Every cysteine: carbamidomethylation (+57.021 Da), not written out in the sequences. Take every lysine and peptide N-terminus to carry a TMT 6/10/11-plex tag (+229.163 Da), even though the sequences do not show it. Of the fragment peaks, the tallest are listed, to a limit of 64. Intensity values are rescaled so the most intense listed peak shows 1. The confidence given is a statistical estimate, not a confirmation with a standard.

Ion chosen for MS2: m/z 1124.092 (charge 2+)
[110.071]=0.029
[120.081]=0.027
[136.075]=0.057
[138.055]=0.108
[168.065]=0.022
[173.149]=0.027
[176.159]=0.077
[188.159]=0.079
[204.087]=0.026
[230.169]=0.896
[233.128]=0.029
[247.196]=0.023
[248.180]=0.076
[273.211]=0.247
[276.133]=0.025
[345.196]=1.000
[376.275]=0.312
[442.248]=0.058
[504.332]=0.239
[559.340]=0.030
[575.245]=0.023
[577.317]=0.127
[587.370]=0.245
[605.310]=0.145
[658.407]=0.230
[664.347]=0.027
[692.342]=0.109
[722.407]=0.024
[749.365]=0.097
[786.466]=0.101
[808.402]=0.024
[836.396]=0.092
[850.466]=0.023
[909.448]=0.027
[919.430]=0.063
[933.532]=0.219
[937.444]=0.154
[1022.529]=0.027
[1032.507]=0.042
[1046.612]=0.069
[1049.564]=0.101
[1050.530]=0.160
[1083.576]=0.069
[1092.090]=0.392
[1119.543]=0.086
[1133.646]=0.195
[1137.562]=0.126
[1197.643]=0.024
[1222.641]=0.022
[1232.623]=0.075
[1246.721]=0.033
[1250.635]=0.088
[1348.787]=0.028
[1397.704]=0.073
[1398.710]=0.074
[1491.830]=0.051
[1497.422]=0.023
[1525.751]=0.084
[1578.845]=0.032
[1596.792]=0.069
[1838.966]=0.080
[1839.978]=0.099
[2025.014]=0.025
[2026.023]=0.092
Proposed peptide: DPYSGSTISLFQAM[Oxidation]QK (confidence 0.99)
Calculated monoisotopic mass: 2246.1659 Da
Matched intensity: 81%
From protein: Plectin (PLEC, Q15149)
Residues whose order the peaks leave open: none
Peak identities: imm(F) 120.08; imm(Y) 136.08; intact tag 230.17; int FQ 276.13; b1 345.20; y1 376.28; b2 442.25; y2 504.33; a3 577.32; y3-64 587.37; b3 605.31; y4-64 658.41; a4 664.35; b4 692.34; y4 722.41; b5 749.37; y5-64 786.47; a6 808.40; b6 836.40; y5 850.47; a7 909.45; b7-18 919.43; y6-64 933.53; b7 937.44; a8 1022.53; b8-18 1032.51; y7-64 1046.61; b8 1050.53; precursor-64^2+ 1092.09; b9-18 1119.54; y8-64 1133.65; b9 1137.56; y8 1197.64; a10 1222.64; b10-18 1232.62; b10 1250.64; b11 1397.70; b11 iso1 1398.71; y12-64 1491.83; b12 1525.75; b13 1596.79

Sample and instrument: This one is from Homo sapiens. Sample details: strain: A549; material: cells; time: 3 days after transfection; medium: DMEM with 10% fetal calf serum; mixed conditions: siControl and siKMT9alpha knock-down, 4 replicates each. Peptides were produced with trypsin as the protease. The mass spectrometer used was Q Exactive, with HCD as the fragmentation method.